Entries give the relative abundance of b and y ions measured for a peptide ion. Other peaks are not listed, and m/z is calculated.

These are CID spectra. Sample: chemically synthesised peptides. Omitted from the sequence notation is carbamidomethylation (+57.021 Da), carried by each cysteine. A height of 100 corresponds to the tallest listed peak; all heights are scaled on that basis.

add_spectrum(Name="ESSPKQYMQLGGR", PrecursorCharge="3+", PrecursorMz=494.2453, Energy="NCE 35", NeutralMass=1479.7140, m_z=[145.085,175.119,201.627,217.082,232.140,265.656,289.162,304.114,329.164,331.176,401.167,402.246,410.695,412.708,476.216,529.262,530.305,540.245,589.311,596.787,625.298,632.827,653.808,657.320,661.345,676.343,820.384,824.408,951.424,952.467,1079.483,1080.562], I=[1,9,17,4,3,5,57,3,2,6,19,53,2,14,100,3,39,12,12,22,6,18,8,6,9,15,2,3,4,1,1,1], label=["y3^2","y1","y4^2","b2","y2","y5^2","y3","b3","b6^2","y6^2","b4","y4","b7^2","y7^2","b8^2","b5","y5","b9^2","y10^2","b10^2","b11^2","y11^2","b12^2","b6","y6","y12^2","b7","y7","b8","y8","b9","y9"])

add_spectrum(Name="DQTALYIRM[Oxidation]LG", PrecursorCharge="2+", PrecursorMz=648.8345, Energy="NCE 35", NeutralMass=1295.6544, m_z=[189.123,244.093,303.176,336.159,345.140,384.707,416.178,441.249,476.768,492.260,527.292,529.262,554.776,591.321,605.344,692.325,768.407,805.409,881.491,952.528,961.510,1053.576,1108.546,1181.635], I=[2,15,1,8,8,1,14,1,2,80,4,40,99,11,62,36,100,41,63,32,21,26,26,1], label=["y2","b2","y5^2","y3","b3","y6^2","b4","y7^2","y8^2","y4","y9^2","b5","b9^2","y10^2","y5","b6","y6","b7","y7","y8","b8","y9","b9","y10"])

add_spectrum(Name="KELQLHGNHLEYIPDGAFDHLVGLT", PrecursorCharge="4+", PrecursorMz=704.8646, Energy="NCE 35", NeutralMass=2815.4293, m_z=[233.150,250.147,250.482,258.145,269.489,290.171,320.195,353.189,371.229,375.219,377.708,389.239,390.884,403.730,433.898,451.243,460.751,486.761,488.253,499.287,502.324,515.272,525.947,529.281,558.298,572.785,585.823,596.641,612.372,615.648,621.312,632.988,639.327,639.382,650.344,671.002,677.854,688.350,690.009,726.692,731.875,735.696,749.430,754.409,759.385,772.378,773.390,788.418,810.073,816.077,853.771,862.103,880.449,894.457,920.495,922.968,948.978,958.487,972.515,1006.000,1029.536,1032.021,1034.510,1057.554,1089.534,1144.563,1158.064,1170.638,1223.611,1241.616,1264.140,1292.651,1299.680,1462.744,1575.828,1672.881], I=[1,1,1,1,1,2,1,1,1,1,1,1,1,1,1,2,1,1,10,1,1,1,8,2,3,1,5,1,27,3,29,2,9,9,6,6,5,3,4,1,19,1,1,2,1,2,1,100,8,1,1,74,1,18,1,7,1,10,1,1,1,1,1,1,2,1,1,1,4,3,1,1,1,1,1,1], label=["y2","b4^2","b6^3","b2","b7^3","y3","y6^2","b9^3","b3","b6^2","y7^2","y4","b10^3","b7^2","b11^3","y8^2","b8^2","y9^2","b12^3","b4","y5","y10^2","b13^3","b9^2","b14^3","y11^2","b10^2","b15^3","b5","b16^3","y12^2","y17^3","b17^3","y6","b11^2","y18^3","y13^2","b18^3","y19^3","b19^3","b12^2","y20^3","b6","y7","y14^2","b20^3","y21^3","b13^2","b21^3","y22^3","y23^3","b23^3","y16^2","b15^2","b8","b16^2","y17^2","b17^2","y9","y18^2","y10","b18^2","y19^2","b9","b19^2","y11","b20^2","b10","y22^2","y12","b22^2","b23^2","b11","b12","b13","b14"])